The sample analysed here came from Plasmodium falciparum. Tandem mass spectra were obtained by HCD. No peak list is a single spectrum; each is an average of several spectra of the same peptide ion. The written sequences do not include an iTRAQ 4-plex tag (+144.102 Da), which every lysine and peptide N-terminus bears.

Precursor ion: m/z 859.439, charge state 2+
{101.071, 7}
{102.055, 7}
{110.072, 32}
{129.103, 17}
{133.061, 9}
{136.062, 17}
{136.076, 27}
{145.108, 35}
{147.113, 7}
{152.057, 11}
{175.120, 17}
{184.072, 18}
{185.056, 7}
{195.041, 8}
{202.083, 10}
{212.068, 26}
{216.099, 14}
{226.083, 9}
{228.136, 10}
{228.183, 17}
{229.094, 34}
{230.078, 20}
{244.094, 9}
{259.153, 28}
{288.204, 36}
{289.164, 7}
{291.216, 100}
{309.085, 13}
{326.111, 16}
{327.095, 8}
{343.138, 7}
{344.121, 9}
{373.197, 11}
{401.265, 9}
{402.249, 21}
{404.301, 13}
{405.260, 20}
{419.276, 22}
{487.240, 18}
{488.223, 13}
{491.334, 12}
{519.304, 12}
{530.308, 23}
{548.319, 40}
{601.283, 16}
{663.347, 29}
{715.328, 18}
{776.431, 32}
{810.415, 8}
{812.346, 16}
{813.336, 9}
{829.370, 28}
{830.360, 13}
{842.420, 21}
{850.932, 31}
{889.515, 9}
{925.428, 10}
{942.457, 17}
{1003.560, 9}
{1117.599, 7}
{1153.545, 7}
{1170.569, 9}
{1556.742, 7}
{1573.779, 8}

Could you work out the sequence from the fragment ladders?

The precursor m/z of 859.439 at charge 2+ translates to a neutral mass of 1716.863 Da.

y ions, from the C-terminus, starting at water plus a proton (19.018):
y1 291.216: +272.198 = K(+144.10)
y2 419.276: +128.060 = Q
y3 548.319: +129.043 = E
y4 663.347: +115.028 = D
y5 776.431: +113.084 = L/I
y6 889.515: +113.084 = L/I
y7 1003.560: +114.045 = N
y8 1117.599: +114.039 = N
The gap from the last y ion to the whole peptide (MH+) is 600.27, which corresponds to a stretch of undetermined residues

b-ion ladder, read starting at the N-terminus, from a single proton (1.007):
b1 259.153: +258.146 = N with the terminal +144.10
b2 373.197: +114.044 = N
b3 487.240: +114.043 = N
b4 601.283: +114.043 = N
b5 715.328: +114.045 = N
b6 829.370: +114.042 = N
b7 942.457: +113.087 = L/I
b9 1170.569: +228.112 = possibly D + L/I, or E + V, or M + P (order not shown)
Step from the last b ion to MH+ less water: 529.29 = a stretch of undetermined residues

The matching peptide is NNNNNNILDEQK; 1716.863 Da is its calculated mass. Caveat: nothing in these steps tells L from I.

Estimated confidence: secure
Fragment ions: 101.07 [imm Q], 102.06 [imm E], 145.11 [intact tag], 228.14 [internal-NI], 229.09 [internal-NN], 259.15 [b1], 291.22 [y1], 343.14 [internal-NNN], 373.20 [b2], 401.27 [y2-H2O], 402.25 [y2-NH3], 419.28 [y2], 487.24 [b3], 530.31 [y3-H2O], 548.32 [y3], 601.28 [b4], 663.35 [y4], 715.33 [b5], 776.43 [y5], 812.35 [b6-NH3], 813.34 [b6-NH3 isotope], 829.37 [b6], 830.36 [b6 isotope], 850.93 [p-NH3^2+], 889.52 [y6], 925.43 [b7-NH3], 942.46 [b7], 1003.56 [y7], 1117.60 [y8], 1153.55 [b9-NH3], 1170.57 [b9]